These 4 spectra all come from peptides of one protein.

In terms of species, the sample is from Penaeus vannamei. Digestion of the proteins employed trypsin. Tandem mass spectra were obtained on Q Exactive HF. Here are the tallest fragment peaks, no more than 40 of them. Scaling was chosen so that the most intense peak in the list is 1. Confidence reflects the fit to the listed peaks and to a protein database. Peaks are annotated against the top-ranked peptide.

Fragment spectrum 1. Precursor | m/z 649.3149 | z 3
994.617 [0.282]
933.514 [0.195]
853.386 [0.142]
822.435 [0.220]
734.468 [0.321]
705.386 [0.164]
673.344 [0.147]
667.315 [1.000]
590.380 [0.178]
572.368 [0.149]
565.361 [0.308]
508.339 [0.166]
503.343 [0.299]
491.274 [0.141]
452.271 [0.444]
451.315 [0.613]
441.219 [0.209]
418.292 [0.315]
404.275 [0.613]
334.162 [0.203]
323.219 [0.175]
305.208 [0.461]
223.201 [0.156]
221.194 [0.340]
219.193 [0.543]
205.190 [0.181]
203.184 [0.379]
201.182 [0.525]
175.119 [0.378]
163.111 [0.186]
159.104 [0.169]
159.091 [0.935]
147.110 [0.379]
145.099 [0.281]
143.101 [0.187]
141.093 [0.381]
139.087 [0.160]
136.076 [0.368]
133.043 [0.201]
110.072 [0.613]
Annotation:
mz,ion
667.315,y5
159.091,immonium W
110.072,immonium H
404.275,b1
175.119,y1
503.343,b2
441.219,y3
334.162,y5(2+)
133.043,immonium C(cam)
933.514,b6
590.380,b3
572.368,b3-18
853.386,y6
Rank 1: (+304.21)-VVSLDDC(+57.02)WPEHER
Chance of being right: 99%

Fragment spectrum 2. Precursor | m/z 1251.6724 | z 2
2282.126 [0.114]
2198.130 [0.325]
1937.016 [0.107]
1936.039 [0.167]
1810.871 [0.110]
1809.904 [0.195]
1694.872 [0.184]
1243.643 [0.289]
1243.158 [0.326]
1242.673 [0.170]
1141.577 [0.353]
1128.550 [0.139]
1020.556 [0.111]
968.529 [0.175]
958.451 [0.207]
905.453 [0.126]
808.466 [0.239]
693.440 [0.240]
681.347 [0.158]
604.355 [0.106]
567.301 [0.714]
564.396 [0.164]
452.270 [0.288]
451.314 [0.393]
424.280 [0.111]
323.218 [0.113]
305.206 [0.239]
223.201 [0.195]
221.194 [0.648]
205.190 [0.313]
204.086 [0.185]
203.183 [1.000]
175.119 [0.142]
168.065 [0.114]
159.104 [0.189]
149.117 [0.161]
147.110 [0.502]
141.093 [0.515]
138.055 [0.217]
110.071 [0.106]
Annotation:
mz,ion
567.301,b2
451.314,y1
1243.158,precursor-17(2+)
452.270,b1
693.440,y3
808.466,y4
958.451,b5
1809.904,b13
1694.872,b12
968.529,y14(2+)
1242.673,precursor-18(2+)
1936.039,y14
564.396,y2
681.347,b3
1128.550,b7
905.453,b13(2+)
424.280,a1
1020.556,y6
Rank 1: (+304.21)-FDNYNLGVVRPDDELK(+304.21)
Chance of being right: 99%

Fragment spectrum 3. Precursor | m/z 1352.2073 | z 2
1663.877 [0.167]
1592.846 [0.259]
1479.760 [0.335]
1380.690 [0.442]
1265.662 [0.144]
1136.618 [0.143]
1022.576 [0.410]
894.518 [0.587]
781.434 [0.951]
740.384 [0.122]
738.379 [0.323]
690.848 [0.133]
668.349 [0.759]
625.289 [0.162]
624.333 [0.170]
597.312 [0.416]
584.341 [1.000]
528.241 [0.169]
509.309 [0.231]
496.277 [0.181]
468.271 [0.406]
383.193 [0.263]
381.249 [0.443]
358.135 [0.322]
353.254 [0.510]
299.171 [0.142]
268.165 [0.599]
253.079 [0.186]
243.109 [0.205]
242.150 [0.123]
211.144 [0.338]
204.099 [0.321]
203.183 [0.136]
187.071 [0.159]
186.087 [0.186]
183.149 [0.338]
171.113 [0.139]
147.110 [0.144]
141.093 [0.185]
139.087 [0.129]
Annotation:
mz,ion
584.341,y6
781.434,b4
668.349,b3
268.165,int. PLG
894.518,b5
381.249,int. PLGI
1380.690,b9
597.312,b2
1022.576,b6
468.271,b1
211.144,int. PL
183.149,int. PL-28
1479.760,b10
358.135,int. NQD
204.099,y2
383.193,int. DPLG
1592.846,b11
509.309,int. PLGIQ
243.109,int. QN
186.087,y2-18
1663.877,b12
187.071,y2-17
1265.662,b8
1136.618,b7
299.171,y3-18
171.113,int. AV
242.150,int. LQ
Rank 1: (+304.21)-YEAILQNEDVIAVNQDPLGIQG
Chance of being right: 99%

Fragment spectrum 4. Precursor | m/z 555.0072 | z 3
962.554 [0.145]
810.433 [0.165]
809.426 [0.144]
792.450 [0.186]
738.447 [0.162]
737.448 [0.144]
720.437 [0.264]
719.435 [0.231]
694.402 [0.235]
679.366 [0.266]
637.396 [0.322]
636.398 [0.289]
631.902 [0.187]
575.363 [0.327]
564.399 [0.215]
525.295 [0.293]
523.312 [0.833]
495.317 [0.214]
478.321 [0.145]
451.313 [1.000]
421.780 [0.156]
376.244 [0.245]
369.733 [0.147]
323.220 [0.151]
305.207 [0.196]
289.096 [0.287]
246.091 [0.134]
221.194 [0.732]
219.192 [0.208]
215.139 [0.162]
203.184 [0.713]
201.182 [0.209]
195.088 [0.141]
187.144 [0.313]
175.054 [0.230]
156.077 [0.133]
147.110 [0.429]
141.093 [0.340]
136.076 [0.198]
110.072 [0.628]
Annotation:
mz,ion
451.313,y1
110.072,immonium H
525.295,b2
679.366,b4
564.399,y2
136.076,immonium Y
792.450,b5
962.554,b7
Rank 1: (+304.21)-GYPGILGHLK(+304.21)
Chance of being right: 99%

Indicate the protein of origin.
Alpha-galactosidase (C7M84_008819, A0A3R7M4M2).

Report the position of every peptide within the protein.
VVSLDDCWPEHER (185-197), GYPGILGHLK (241-250), YEAILQNEDVIAVNQDPLGIQG (404-425), FDNYNLGVVRPDDELK (488-503).

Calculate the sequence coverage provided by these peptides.
Coverage = 61/513 residues = 12%.